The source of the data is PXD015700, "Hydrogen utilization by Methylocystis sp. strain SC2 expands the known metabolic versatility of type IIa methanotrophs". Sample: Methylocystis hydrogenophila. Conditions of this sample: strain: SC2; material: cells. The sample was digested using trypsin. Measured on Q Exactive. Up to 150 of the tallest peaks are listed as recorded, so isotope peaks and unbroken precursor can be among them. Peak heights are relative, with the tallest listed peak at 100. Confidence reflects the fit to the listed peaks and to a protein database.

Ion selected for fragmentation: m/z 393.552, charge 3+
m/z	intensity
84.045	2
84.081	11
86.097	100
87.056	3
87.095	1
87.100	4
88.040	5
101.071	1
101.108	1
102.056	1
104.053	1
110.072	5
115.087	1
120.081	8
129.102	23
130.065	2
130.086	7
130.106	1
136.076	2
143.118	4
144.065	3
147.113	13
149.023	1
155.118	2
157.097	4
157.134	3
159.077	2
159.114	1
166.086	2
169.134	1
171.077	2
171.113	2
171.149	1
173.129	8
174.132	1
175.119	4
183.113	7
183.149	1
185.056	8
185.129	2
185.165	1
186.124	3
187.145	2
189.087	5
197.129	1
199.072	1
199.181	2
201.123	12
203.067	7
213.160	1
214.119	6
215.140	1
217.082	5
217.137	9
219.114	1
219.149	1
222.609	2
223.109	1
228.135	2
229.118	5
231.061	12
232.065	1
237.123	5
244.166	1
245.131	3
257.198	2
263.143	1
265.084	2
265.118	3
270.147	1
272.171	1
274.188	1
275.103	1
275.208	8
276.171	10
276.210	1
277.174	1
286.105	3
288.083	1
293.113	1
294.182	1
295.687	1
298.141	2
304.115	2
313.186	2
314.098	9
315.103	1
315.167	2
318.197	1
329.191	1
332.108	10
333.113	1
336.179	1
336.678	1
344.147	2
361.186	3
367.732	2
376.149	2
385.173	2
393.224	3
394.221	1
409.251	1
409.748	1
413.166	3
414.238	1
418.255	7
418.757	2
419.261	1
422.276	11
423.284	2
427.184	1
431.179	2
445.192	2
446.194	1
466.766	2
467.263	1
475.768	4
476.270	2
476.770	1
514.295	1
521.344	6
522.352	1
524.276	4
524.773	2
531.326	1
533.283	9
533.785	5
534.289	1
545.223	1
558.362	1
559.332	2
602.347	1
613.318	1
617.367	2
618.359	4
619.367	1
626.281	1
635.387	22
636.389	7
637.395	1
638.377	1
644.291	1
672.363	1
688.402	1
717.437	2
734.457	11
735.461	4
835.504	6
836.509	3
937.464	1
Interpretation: IDDTVNVFKK (99%)
Monoisotopic mass: 1177.6343 Da
Matched intensity: 73%
Cleavages seen: 9 of 9
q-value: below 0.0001
Neutral mass: 1177.634 Da
Stretches of unproven order: none
Explained peaks:
L/I immonium 86.097
y1-H2O 129.102
y5 635.387
y1 147.113
int. DD 231.061
a2 201.123
y6 734.457
y3 422.276
K-NH3 immonium 84.081
int. DDT 332.108
int. FK 276.171
int. DDT-H2O 314.098
y9²⁺ 533.283
y2 275.208
F immonium 120.081
y5 M+1 636.389
y1-NH3 130.086
int. DD-CO 203.067
y7²⁺ 418.255
int. VN 214.119
y7 835.504
y4 521.344
D immonium 88.040
b2 229.118
int. DT-CO 189.087
int. DT 217.082
y9²⁺ M+1 533.785
L/I immonium M+1 87.100
y9-H2O²⁺ 524.276
y6 M+1 735.461
y5-NH3 618.359
y8²⁺ 475.768
N immonium 87.056
int. VN-CO 186.124
y7 M+1 836.509
int. NVF 361.186
y8²⁺ M+1 476.270
y7²⁺ M+1 418.757
b4 445.192
y6²⁺ 367.732
y9-H2O²⁺ M+1 524.773
int. VNV 313.186
int. TVN 315.167
b3 344.147
y2-H2O 257.198
int. DDTV 431.179
y8-H2O²⁺ 466.766
y4 M+1 522.352
int. FK M+1 277.174
y7-H2O²⁺ 409.251
y2 M+1 276.210
b4-H2O 427.184
int. DDT M+1 333.113
y5-NH3 M+1 619.367
y5 M+2 637.395
int. DD M+1 232.065
y1-H2O M+1 130.106
int. DT-H2O 199.072
int. DDT-H2O M+1 315.103
K immonium 101.108
y9²⁺ M+2 534.289
b4 M+1 446.194
y8²⁺ M+2 476.770
y5²⁺ 318.197
y7²⁺ M+2 419.261